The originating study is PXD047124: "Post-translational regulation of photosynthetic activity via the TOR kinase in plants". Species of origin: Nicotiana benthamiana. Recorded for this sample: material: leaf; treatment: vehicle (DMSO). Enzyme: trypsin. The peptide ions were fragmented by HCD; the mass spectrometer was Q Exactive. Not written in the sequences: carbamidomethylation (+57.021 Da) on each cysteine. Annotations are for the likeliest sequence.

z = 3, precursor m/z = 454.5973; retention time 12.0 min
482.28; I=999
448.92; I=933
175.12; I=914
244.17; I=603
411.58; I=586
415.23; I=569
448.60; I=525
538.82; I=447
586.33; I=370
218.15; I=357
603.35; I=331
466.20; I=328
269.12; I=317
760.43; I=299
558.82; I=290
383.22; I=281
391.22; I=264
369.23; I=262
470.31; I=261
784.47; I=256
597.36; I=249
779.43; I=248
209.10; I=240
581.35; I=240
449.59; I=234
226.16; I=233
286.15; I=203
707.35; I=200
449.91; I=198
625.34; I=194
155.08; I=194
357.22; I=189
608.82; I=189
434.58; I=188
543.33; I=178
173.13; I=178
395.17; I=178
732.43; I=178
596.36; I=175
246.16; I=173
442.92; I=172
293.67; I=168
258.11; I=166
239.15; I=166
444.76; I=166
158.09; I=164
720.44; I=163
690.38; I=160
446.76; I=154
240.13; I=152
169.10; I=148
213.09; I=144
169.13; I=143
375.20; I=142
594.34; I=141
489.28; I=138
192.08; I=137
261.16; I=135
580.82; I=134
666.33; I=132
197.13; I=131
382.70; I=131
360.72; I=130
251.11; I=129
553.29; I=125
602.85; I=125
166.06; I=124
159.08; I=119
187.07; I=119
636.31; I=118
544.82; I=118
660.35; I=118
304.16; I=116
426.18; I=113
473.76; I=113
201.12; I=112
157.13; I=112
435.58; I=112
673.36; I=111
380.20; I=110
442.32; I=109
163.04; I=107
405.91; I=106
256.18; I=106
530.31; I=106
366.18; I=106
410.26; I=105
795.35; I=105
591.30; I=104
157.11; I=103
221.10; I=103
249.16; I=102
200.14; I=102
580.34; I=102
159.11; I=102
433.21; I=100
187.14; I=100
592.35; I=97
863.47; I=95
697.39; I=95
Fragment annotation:
175.12 y1 +R
246.16 y2 +A
383.22 y3 +H
482.28 y4 +V
581.35 y5 +V
369.23 y6++ +R
538.82 y9++ +IPE
411.58 y10+++ +R
286.15 b2 +ER
625.34 b5 +IPE
391.22 b6++ +R
558.82 b9++ +VVH
594.34 b10++ +A
157.11 y1-H2O
158.09 y1-NH3
720.44 y6-NH3
360.72 y6-NH3++
473.76 y8-NH3++
530.31 y9-NH3++
269.12 b2-NH3
240.13 b4-NH3++
304.16 b5-H2O++
382.70 b6-NH3++
863.47 b7-NH3
448.60 precursor-H2O+++
448.92 precursor-NH3+++
Possible peptides:
#1 ERIPERVVHAR [secure, 99%]
Modified residues: none
Molecular formula: C58H100N22O16
Precursor mass error: +1.0 ppm
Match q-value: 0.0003
Measured neutral mass: 1360.770 Da
Residues whose order the peaks leave open: I3-E5